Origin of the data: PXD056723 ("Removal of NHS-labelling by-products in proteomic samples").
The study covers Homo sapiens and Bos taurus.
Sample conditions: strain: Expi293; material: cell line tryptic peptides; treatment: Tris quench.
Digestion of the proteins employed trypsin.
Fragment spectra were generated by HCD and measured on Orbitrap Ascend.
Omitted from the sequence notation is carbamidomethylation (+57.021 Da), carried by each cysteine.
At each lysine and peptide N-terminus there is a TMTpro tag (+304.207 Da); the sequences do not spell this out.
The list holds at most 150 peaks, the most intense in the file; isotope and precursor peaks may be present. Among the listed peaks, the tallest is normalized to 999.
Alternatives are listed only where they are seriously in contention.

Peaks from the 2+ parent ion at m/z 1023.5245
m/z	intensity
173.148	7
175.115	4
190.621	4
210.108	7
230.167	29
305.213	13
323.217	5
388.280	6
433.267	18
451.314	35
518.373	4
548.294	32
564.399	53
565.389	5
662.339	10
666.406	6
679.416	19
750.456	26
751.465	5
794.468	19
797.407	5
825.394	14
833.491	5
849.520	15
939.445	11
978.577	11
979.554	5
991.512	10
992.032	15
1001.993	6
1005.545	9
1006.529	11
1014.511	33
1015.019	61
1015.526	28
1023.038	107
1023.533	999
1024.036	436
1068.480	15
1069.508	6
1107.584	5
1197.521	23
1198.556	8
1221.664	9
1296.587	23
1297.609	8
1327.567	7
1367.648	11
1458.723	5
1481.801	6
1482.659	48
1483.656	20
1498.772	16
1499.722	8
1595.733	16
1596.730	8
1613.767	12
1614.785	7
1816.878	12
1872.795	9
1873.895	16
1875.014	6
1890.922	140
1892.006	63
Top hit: QDNYNEEVADLK (0.99)
Error: -10.6 ppm
Taxon: Homo sapiens
Order not fixed by the main ion series: none
Fragment annotation:
- 451.314: y1
- 564.399: y2
- 679.416: y3
- 750.456: y4
- 849.520: y5
- 978.577: y6
- 1221.664: y8
- 1498.772: y10
- 1613.767: y11
- 433.267: b1
- 548.294: b2
- 662.339: b3
- 825.394: b4
- 939.445: b5
- 1068.480: b6
- 1197.521: b7
- 1296.587: b8
- 1367.648: b9
- 1482.659: b10
- 1595.733: b11
- 797.407: a4
- 1014.511: prec-H2O++
- 1015.019: prec-NH3++
- 305.213: intact tag
- 751.465: y4 13C
- 1015.526: prec-NH3++ 13C
- 1483.656: b10 13C
- 1596.730: b11 13C